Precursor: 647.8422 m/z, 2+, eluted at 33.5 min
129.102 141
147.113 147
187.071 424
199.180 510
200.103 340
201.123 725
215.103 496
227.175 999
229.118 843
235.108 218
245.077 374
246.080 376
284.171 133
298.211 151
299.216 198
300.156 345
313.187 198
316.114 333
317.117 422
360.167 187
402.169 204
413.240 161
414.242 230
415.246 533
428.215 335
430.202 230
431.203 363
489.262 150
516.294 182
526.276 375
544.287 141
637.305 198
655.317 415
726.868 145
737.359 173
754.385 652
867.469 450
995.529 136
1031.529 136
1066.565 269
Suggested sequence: DIAQLVEAGNHK 0.99
Modified residues: none | Formula: C55H91N17O19 | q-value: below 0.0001 | Measured neutral mass: 1293.670 Da
Ion assignments:
- y1-18, 129.102
- y1, 147.113
- internal AQ, 200.103
- a2, 201.123
- b2, 229.118
- y2, 284.171
- b3, 300.156
- internal IAQ, 313.187
- internal LVEA, 413.240
- b4, 428.215
- y9-18^2, 489.262
- y5, 526.276
- y6-18, 637.305
- y6, 655.317
- y7-17, 737.359
- y7, 754.385
- y8, 867.469
- y9, 995.529
- y10, 1066.565

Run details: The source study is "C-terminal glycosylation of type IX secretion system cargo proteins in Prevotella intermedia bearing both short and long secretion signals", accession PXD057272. Source species: Prevotella intermedia ATCC 25611 = DSM 20706. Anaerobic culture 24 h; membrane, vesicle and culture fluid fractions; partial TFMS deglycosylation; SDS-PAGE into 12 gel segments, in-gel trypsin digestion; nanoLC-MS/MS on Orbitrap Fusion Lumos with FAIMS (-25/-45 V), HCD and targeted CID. Protease for the digest: trypsin. Spectrometer: Orbitrap Fusion Lumos.